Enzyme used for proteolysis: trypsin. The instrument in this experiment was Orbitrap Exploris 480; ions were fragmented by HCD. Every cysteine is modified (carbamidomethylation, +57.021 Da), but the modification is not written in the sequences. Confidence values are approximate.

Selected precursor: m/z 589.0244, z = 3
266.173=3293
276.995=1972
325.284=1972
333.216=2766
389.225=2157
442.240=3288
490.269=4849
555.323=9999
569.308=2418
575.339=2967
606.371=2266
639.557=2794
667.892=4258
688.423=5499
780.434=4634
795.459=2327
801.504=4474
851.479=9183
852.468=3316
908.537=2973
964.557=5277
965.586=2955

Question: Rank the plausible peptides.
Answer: RADVIPAGALILLESVK
Reliability: confident, 99%

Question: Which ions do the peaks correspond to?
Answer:
* 333.22 = y3
* 442.24 = b4
* 555.32 = b5
* 575.34 = y5
* 688.42 = y6
* 780.43 = b8
* 801.50 = y7
* 851.48 = b9
* 964.56 = b10

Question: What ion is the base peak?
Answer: m/z 555.323 is b5: the first 5 residues (RADVI), charge 1+.

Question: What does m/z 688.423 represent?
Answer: Identity of m/z 688.423: y6 - the last 6 residues (LLESVK), charge 1+.

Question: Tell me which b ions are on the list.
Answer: b4, b5, b8, b9 and b10.